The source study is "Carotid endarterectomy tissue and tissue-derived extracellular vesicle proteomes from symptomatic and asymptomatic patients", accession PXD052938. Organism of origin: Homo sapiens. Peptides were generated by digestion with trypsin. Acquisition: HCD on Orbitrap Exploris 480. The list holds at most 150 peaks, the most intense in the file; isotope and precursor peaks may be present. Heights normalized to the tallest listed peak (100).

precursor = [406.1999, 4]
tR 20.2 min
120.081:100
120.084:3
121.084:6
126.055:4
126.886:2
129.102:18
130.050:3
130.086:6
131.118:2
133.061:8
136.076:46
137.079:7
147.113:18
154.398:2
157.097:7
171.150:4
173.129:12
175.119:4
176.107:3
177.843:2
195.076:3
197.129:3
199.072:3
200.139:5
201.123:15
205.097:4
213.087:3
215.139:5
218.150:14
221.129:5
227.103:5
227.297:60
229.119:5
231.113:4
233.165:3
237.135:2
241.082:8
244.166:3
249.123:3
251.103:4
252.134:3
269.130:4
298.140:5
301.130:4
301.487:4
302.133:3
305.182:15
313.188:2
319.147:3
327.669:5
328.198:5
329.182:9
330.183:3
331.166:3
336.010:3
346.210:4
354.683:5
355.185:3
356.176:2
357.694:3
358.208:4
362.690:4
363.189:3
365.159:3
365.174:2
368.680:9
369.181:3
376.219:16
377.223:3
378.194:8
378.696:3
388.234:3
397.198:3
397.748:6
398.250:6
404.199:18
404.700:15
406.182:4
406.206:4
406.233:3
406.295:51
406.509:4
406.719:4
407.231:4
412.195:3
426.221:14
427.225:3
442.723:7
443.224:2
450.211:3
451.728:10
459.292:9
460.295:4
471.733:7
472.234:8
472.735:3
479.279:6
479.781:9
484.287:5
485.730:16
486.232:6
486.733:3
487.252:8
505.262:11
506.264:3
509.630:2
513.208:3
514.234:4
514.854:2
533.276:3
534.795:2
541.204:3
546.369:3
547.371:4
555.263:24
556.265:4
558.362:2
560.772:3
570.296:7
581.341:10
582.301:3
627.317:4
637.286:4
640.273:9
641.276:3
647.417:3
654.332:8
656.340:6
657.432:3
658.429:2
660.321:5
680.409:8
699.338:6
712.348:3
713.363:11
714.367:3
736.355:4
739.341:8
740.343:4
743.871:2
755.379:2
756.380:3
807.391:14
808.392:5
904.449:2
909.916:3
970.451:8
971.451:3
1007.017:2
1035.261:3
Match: FGASHHVAYFEASAK
Estimated confidence: near certain
Other possibilities: none
Molecular formula: C75H104N20O21 | Organism: Homo sapiens | Measured neutral mass: 1620.770 Da | Cleavage: one end was not made by the enzyme | Residues whose order the peaks leave open: F1-G2, A3-H6
Annotation:
120.08,imm(F)
121.08,imm(F) isotope
129.10,y1-H2O
130.09,y1-NH3
136.08,imm(Y)
137.08,imm(Y) isotope
147.11,y1
200.14,y2-H2O
201.12,y2-NH3
205.10,b2
218.15,y2
237.14,HV internal
305.18,y3
319.15,b6++
358.21,y4-H2O
368.68,b7++
369.18,b7++ isotope
376.22,y4
377.22,y4 isotope
404.20,b8++
404.70,b8++ isotope
485.73,b9++
486.23,b9++ isotope
486.73,b9++ 2nd isotope
487.25,y5-H2O
505.26,y5
506.26,y5 isotope
637.29,b6
736.36,b7
807.39,b8
808.39,b8 isotope
970.45,b9
971.45,b9 isotope